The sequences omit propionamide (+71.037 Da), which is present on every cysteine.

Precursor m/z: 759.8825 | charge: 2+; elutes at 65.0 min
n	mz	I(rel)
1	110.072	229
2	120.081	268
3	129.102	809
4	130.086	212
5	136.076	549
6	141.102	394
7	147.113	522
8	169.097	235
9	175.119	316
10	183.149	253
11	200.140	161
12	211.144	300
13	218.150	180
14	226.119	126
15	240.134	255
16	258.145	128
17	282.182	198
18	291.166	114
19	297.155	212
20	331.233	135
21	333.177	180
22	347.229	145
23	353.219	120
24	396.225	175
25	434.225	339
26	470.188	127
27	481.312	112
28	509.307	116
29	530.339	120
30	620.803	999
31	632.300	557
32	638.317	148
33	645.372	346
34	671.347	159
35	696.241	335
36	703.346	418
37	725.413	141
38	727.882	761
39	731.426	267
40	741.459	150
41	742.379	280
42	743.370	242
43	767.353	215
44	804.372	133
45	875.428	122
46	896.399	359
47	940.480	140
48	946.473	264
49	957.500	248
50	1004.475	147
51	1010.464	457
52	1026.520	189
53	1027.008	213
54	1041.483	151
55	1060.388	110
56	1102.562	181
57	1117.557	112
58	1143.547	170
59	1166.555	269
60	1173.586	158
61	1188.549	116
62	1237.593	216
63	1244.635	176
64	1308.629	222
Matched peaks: none made
Possible sequences: no peptide assigned
Precursor neutral mass: 1517.750 Da

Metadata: Species sampled: Homo sapiens. Sample details: material: anti-Flag immunoprecipitate from whole-cell lysate; extract: Flag affinity pull-down, SDS-PAGE gel bands. Proteins were digested with trypsin. MS instrument: Q Exactive HF | fragmentation: HCD.